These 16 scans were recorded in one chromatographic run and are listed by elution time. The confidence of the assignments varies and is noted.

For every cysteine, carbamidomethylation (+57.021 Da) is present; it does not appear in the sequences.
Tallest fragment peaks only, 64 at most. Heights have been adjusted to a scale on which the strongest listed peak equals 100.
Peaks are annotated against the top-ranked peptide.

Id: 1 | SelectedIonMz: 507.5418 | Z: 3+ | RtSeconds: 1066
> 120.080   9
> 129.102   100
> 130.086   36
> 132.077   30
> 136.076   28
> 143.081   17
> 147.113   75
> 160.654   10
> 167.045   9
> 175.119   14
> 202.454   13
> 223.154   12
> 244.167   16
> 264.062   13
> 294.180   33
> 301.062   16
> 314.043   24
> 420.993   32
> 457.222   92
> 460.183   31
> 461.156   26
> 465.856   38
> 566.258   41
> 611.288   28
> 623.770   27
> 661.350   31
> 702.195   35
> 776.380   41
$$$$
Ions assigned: 147.113 = y1+, 661.350 = y6+, 776.380 = y7+, 457.222 = y8++, 566.258 = y10++, 623.770 = y11++, 129.102 = y1-H2O+, 130.086 = y1-NH3+
Top hit: NCDSMHDENGTLK [0.99]
Formula: C58H93N19O25S2; Mass error: +0.3 ppm

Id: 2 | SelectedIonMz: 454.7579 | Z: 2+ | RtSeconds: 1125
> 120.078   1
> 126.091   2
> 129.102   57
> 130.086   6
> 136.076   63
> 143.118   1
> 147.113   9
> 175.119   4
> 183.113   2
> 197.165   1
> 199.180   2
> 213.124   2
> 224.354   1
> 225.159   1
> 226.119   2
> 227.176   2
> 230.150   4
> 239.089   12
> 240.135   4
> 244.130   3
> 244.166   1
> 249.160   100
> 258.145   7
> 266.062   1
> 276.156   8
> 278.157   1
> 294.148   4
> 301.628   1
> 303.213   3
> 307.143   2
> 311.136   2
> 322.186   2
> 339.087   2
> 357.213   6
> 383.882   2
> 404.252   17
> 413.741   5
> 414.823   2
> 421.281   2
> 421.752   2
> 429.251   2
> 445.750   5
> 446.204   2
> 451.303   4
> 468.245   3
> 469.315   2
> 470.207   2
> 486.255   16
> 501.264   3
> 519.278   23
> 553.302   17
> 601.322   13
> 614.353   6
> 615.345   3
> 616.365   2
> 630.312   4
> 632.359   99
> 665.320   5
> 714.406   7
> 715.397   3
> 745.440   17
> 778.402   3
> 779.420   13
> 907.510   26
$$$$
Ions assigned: 147.113 = y1+, 276.156 = y2+, 404.252 = y3+, 519.278 = y4+, 632.359 = y5+, 745.440 = y6+, 129.102 = y1-H2O+, 130.086 = y1-NH3+, 258.145 = y2-H2O+, 501.264 = y4-H2O+, 614.353 = y5-H2O+, 615.345 = b5-H2O+, 249.160 = a2+, 445.750 = prec-H2O++, 199.180 = internal II-CO, 227.176 = internal II, 244.130 = internal DK, 357.213 = internal IDK, 486.255 = internal IDKE, 136.076 = immonium Y
Top hit: YIIDKEK [0.95]
Formula: C42H69N9O13; Mass error: -0.3 ppm

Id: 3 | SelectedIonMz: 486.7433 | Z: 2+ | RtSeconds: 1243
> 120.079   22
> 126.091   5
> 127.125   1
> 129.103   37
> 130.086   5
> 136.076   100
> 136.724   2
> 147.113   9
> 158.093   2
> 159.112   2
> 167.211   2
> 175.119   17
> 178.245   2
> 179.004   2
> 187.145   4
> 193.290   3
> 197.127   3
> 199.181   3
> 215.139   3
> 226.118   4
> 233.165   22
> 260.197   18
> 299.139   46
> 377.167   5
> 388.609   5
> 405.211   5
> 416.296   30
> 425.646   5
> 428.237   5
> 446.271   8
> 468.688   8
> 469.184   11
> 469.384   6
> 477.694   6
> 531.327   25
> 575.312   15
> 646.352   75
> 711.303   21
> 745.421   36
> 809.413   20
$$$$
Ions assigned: 175.119 = y1+, 416.296 = y3+, 531.327 = y4+, 646.352 = y5+, 809.413 = y6+, 405.211 = y6++, 158.093 = y1-NH3+, 299.139 = a2+, 136.076 = immonium Y
Top hit: YYDDLKR [0.90]
Formula: C44H65N11O14; Mass error: +0.8 ppm

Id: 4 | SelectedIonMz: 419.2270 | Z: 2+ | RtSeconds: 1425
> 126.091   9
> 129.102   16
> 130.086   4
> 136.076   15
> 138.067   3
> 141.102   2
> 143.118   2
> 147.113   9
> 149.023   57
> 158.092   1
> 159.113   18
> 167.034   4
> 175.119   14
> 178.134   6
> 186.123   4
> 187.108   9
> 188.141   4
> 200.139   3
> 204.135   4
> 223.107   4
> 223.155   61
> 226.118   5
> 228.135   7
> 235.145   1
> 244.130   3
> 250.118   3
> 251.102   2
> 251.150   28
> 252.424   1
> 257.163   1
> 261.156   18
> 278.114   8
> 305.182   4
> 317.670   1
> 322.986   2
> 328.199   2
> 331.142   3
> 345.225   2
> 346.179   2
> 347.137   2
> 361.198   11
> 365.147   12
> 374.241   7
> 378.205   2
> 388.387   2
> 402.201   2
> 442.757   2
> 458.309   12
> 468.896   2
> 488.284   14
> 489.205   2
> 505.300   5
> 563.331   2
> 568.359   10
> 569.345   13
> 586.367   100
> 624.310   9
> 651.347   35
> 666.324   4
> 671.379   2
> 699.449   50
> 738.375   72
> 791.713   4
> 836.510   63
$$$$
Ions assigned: 147.113 = y1+, 261.156 = y2+, 374.241 = y3+, 488.284 = y4+, 651.347 = y5+, 738.375 = y6+, 187.108 = b2+, 129.102 = y1-H2O+, 130.086 = y1-NH3+, 244.130 = y2-NH3+, 159.113 = a2+, 347.137 = internal SYN-H2O, 365.147 = internal SYN, 136.076 = immonium Y
Top hit: VSYNLNK [0.98]
Formula: C37H60N10O12; Mass error: +0.3 ppm
Probably mixed in: HIQLAVR (2+, m/z 418.76): 175.119 = y1+, 251.150 = b2+, 345.225 = y3+, 458.309 = y4+, 563.331 = b5+, 586.367 = y5+, 699.449 = y6+

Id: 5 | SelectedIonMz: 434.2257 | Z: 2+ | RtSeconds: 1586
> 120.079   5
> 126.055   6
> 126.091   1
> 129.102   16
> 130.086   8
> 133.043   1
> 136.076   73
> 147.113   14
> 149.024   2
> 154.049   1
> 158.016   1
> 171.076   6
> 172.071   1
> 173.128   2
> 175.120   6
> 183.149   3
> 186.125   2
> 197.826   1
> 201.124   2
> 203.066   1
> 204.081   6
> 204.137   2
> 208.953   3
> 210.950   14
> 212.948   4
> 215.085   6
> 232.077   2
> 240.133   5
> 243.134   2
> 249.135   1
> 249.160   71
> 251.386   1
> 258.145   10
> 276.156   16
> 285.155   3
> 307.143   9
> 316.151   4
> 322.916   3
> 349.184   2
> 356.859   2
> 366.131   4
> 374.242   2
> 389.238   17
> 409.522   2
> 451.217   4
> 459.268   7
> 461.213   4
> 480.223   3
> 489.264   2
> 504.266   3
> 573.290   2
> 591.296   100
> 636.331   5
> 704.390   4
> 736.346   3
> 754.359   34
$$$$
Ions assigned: 147.113 = y1+, 276.156 = y2+, 389.238 = y3+, 504.266 = y4+, 591.296 = y5+, 754.359 = y6+, 129.102 = y1-H2O+, 130.086 = y1-NH3+, 258.145 = y2-H2O+, 573.290 = y5-H2O+, 736.346 = y6-H2O+, 249.160 = a2+, 203.066 = internal SD, 243.134 = internal IE, 316.151 = internal SDI, 366.131 = internal YSD, 136.076 = immonium Y
Top hit: LYSDIEK [0.98]
Formula: C39H62N8O14; Mass error: -2.0 ppm

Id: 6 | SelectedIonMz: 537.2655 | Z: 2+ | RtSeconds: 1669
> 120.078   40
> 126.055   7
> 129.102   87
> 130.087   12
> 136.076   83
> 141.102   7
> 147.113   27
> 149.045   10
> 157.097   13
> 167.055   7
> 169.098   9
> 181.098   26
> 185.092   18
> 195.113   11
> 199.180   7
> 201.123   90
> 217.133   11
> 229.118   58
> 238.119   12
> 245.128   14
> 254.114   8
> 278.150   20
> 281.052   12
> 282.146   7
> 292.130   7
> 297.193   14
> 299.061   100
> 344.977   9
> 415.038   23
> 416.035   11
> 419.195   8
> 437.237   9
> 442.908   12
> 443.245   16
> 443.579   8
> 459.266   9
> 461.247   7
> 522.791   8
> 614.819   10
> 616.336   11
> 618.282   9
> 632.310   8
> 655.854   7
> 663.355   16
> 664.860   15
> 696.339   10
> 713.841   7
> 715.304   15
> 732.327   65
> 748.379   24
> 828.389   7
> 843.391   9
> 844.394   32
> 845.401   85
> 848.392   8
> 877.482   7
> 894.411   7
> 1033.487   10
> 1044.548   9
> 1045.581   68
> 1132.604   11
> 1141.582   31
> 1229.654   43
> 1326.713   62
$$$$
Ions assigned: 147.113 = y1+, 618.282 = y5+, 732.327 = y6+, 229.118 = b2+, 129.102 = y1-H2O+, 130.087 = y1-NH3+, 715.304 = y6-NH3+, 828.389 = y7-NH3+, 201.123 = a2+
Top hit: DLLNNNQDK [0.90]
Formula: C43H72N14O18; Mass error: +1.4 ppm

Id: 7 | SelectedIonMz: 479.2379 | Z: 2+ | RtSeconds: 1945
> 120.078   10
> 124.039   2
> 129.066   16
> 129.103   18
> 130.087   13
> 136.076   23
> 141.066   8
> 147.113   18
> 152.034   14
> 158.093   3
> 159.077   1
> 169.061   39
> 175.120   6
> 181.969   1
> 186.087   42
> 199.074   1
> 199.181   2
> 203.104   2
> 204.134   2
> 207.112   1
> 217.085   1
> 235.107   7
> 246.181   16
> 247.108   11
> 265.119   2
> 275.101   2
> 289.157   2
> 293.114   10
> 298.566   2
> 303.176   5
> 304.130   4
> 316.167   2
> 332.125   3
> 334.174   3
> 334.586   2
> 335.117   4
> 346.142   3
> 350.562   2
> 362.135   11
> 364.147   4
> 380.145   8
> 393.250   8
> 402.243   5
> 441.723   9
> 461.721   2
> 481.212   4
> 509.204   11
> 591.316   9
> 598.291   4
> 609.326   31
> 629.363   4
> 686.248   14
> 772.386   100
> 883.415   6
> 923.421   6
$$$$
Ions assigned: 147.113 = y1+, 246.181 = y2+, 393.250 = y3+, 609.326 = y5+, 772.386 = y6+, 186.087 = b2+, 129.103 = y1-H2O+, 130.087 = y1-NH3+, 591.316 = y5-H2O+, 883.415 = y7-NH3+, 441.723 = y7-H2O++, 169.061 = b2-NH3+, 332.125 = b3-NH3+, 158.093 = a2+, 207.112 = internal SF-CO, 235.107 = internal SF, 265.119 = internal YE-CO, 275.101 = internal YE-H2O, 293.114 = internal YE, 316.167 = internal SFV-H2O, 334.174 = internal SFV, 346.142 = internal ESF-H2O, 362.135 = internal YES-H2O, 364.147 = internal ESF, 380.145 = internal YES, 136.076 = immonium Y
Top hit: GQYESFVK [0.90]
Formula: C44H64N10O14; Mass error: +0.9 ppm

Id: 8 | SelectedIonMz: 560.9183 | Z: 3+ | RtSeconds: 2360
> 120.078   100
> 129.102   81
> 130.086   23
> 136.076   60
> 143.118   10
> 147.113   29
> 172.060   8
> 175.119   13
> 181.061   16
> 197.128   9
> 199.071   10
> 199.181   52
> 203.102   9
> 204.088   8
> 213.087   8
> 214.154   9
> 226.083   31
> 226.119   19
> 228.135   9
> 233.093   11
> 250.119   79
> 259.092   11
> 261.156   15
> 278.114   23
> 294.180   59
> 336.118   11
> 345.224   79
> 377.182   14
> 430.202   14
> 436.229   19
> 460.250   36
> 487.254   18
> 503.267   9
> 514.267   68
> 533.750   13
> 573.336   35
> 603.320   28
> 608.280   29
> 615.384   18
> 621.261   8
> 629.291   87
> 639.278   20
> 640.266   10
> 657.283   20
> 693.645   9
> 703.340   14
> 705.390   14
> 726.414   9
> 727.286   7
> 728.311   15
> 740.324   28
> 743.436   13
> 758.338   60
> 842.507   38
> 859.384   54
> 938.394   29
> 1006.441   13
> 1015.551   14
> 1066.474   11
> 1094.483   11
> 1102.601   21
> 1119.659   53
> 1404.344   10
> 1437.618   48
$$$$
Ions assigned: 147.113 = y1+, 294.180 = y2+, 514.267 = y4+, 629.291 = y5+, 758.338 = y6+, 859.384 = y7+, 430.202 = y7++, 1006.441 = y8+, 129.102 = y1-H2O+, 130.086 = y1-NH3+, 740.324 = y6-H2O+, 226.083 = b2-H2O+, 657.283 = b6-H2O+, 336.118 = internal DGY, 120.078 = immonium F, 136.076 = immonium Y
Top hit: ENTDKSFTEDGYFK [0.99]
Formula: C74H105N17O28; Mass error: +0.9 ppm

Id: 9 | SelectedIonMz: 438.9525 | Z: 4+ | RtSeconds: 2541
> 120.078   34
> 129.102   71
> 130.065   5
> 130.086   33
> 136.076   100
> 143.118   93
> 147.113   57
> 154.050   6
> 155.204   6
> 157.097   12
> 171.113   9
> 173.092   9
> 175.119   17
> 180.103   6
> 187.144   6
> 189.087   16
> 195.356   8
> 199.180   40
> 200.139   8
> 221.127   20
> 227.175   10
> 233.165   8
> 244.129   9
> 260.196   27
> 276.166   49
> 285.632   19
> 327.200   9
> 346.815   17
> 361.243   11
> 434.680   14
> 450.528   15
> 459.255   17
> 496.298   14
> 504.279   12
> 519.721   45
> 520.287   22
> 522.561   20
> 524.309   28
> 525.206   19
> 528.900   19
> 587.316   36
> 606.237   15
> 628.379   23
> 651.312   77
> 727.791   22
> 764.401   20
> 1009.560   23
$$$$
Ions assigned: none
Top hit: none found

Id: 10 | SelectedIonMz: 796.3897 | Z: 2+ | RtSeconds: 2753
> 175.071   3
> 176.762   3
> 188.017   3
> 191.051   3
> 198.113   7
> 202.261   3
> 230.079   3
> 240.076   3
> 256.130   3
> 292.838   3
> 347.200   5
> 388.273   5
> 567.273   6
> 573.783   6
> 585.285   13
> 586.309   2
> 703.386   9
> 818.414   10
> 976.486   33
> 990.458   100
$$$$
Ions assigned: none
Top hit: unidentified

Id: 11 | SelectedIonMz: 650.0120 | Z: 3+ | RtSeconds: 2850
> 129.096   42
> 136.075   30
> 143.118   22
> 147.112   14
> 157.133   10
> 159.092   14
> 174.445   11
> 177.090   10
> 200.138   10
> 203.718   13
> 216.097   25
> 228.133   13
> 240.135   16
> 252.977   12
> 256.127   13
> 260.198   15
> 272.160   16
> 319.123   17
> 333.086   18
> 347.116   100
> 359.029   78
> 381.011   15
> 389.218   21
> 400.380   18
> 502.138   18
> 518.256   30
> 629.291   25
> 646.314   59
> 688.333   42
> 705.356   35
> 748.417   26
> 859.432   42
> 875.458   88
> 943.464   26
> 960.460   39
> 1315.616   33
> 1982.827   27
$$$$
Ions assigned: 147.112 = y1+, 389.218 = y3+, 518.256 = y4+, 646.314 = y5+, 859.432 = y7+, 960.460 = y8+, 705.356 = b6+, 875.458 = b8+, 629.291 = y5-NH3+, 688.333 = b6-NH3+, 200.138 = internal LN-CO, 216.097 = internal TN, 228.133 = internal LN, 272.160 = internal GIT, 136.075 = immonium Y
Top hit: KYDALNIGITNVQENQK [0.98]
Formula: C84H138N24O29; Mass error: +4.1 ppm

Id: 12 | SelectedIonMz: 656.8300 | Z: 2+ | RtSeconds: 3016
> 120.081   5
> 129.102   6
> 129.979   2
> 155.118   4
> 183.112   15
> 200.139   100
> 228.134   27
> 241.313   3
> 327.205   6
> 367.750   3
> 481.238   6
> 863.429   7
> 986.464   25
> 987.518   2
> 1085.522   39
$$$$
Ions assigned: 481.238 = y4+, 986.464 = y9+, 1085.522 = y10+, 228.134 = b2+, 327.205 = b3+, 129.102 = y1-H2O+, 200.139 = a2+, 120.081 = immonium F
Top hit: NIVSGDFVGNYK [0.80]; or anything else [0.20]

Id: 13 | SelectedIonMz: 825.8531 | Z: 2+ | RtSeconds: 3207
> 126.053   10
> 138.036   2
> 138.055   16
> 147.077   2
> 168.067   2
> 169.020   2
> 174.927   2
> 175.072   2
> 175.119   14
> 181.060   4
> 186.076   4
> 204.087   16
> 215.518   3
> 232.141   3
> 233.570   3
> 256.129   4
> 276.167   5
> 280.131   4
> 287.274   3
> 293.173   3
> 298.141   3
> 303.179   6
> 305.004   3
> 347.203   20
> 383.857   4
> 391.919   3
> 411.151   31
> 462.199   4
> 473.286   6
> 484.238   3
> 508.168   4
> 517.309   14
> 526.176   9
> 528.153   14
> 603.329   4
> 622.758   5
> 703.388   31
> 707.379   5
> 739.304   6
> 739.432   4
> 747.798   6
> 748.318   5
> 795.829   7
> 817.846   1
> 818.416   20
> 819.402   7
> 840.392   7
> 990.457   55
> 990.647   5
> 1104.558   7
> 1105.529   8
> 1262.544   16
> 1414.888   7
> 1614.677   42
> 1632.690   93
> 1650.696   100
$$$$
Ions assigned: none
Top hit: unknown

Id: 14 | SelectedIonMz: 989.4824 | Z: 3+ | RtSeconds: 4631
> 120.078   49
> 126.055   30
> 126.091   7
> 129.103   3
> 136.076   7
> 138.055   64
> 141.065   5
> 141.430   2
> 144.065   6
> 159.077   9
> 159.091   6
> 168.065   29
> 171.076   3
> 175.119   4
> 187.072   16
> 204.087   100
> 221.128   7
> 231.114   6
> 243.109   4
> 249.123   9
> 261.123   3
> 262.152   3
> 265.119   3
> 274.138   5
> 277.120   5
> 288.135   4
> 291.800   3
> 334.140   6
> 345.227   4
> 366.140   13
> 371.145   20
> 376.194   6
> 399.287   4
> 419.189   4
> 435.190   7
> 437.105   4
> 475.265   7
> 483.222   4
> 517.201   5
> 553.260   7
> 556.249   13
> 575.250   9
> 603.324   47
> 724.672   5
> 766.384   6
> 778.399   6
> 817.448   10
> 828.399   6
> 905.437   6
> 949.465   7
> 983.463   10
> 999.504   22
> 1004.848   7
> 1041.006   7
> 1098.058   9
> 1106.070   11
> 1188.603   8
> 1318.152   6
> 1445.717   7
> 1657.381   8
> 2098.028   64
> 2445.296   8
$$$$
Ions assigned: none
Top hit: no peptide assigned

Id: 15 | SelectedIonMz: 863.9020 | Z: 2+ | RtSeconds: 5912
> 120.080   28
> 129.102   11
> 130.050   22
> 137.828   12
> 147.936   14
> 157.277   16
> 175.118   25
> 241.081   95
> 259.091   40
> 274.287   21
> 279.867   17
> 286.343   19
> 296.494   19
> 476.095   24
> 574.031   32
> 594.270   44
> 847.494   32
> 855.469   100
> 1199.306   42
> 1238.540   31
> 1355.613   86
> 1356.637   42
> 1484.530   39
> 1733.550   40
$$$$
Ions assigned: 175.118 = y1+, 594.270 = y5+, 1355.613 = y11+, 130.050 = b1+, 259.091 = b2+, 241.081 = b2-H2O+, 120.080 = immonium F
Top hit: [Acetyl]-SEIPMCLFIACSTR [0.70]; or anything else [0.30]

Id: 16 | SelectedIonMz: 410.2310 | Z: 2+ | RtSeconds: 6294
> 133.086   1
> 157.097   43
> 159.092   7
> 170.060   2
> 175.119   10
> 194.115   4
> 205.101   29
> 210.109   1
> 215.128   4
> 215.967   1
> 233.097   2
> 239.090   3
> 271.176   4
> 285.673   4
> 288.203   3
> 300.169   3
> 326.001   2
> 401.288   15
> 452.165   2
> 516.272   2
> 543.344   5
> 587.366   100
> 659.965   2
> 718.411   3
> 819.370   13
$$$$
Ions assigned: none
Top hit: no confident match

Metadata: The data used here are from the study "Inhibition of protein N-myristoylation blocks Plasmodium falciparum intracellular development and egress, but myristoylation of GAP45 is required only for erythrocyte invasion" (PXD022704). Sample source (organism): Plasmodium falciparum 3D7. The sample: strain: 3D7; material: schizont-stage parasites (saponin-lysed infected erythrocytes); treatment: vehicle (DMSO); time: 11 hours labelling, 34 to 45 hours post-invasion; medium: RPMI 1640 with Albumax II; extract: YnMyr-labelled proteins, neutravidin enriched. Digested with trypsin. The measurements were made on Q Exactive.